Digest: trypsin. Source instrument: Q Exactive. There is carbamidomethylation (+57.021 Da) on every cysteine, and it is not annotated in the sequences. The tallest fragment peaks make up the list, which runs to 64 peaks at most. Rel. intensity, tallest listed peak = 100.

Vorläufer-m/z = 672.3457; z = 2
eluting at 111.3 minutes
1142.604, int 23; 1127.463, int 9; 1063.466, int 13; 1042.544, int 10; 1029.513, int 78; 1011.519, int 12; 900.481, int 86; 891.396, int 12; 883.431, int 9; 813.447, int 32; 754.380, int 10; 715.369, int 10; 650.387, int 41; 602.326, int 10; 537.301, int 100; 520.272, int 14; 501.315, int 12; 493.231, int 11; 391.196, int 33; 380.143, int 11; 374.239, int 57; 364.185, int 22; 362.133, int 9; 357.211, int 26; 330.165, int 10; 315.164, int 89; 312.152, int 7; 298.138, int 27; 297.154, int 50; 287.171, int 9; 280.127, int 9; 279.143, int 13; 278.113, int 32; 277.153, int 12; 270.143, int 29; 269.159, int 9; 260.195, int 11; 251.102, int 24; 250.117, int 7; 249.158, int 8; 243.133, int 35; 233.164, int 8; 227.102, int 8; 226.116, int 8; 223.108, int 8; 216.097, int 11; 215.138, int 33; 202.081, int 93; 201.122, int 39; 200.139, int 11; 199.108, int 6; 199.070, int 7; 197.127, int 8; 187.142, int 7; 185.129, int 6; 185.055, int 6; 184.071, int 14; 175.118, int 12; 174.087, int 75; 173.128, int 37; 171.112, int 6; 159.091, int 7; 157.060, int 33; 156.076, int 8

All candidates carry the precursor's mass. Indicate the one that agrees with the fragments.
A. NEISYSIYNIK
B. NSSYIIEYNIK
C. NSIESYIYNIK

Answer: C (NSIESYIYNIK). Count of matched b and y ions: 5 for A, 5 for B and 10 for C.

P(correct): 99%
Peak labels: 260.195 [y2], 374.239 [y3], 537.301 [y4], 650.387 [y5], 813.447 [y6], 900.481 [y7], 1029.513 [y8], 1142.604 [y9], 202.081 [b2], 315.164 [b3], 357.211 [y3-NH3], 520.272 [y4-NH3], 1011.519 [y8-H2O], 184.071 [b2-H2O], 185.055 [b2-NH3], 297.154 [b3-H2O], 298.138 [b3-NH3], 174.087 [a2], 287.171 [a3], 173.128 [int(SI-CO)], 201.122 [int(SI)], 215.138 [int(IE-CO)], 223.108 [int(SY-CO)], 243.133 [int(IE)], 249.158 [int(YI-CO)], 250.117 [int(YN-CO)], 251.102 [int(SY)], 277.153 [int(YI)], 278.113 [int(YN)], 312.152 [int(SIE-H2O)], 330.165 [int(SIE)], 362.133 [int(ESY-H2O)], 364.185 [int(SYI)], 380.143 [int(ESY)], 391.196 [int(IYN)], 493.231 [int(IESY)]